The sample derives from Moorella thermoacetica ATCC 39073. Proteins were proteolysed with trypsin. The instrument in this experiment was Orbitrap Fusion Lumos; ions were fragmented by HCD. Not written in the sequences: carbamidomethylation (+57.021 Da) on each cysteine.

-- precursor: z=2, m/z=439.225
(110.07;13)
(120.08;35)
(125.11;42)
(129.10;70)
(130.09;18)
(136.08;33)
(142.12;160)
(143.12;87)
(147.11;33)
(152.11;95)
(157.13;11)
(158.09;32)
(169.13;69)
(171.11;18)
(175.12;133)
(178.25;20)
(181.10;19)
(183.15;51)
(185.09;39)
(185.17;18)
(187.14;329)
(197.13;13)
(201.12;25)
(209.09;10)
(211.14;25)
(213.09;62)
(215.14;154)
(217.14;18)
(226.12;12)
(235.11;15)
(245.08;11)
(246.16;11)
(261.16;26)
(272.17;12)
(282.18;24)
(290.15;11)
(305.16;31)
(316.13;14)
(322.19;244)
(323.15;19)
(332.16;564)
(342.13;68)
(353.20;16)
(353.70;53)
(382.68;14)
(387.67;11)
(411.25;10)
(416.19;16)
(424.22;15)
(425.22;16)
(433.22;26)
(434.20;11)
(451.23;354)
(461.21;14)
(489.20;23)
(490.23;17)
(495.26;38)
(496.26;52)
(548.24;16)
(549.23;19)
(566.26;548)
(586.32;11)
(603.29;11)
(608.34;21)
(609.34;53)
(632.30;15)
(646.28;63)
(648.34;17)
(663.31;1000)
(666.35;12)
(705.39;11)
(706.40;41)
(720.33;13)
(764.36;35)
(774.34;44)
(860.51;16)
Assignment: LTPDEFR
Assignment confidence: high, 99%
Formula: C39H60N10O13; Explained intensity: 72%; Precursor neutral mass: 876.435 Da; Order taken from the database: none
Peak identities:
663.31 → y5
332.16 → y5(2+)
566.26 → y4
451.23 → y3
187.14 → a2
322.19 → y2
215.14 → b2
175.12 → y1
342.13 → int. PDE
646.28 → y5-17
213.09 → int. PD
185.09 → int. PD-28
120.08 → imm F
764.36 → y6
158.09 → y1-17
305.16 → y2-17
433.22 → y3-18
489.20 → int. PDEF
549.23 → y4-17
323.15 → y5-18(2+)
548.24 → y4-18
382.68 → y6(2+)
197.13 → b2-18
434.20 → y3-17
245.08 → int. DE
Likely also present: GLPLAYNK (2+), giving y1 147.11, b2 171.11, y2 261.16, y3 424.22, y4 495.26, y5 608.34, y6 705.39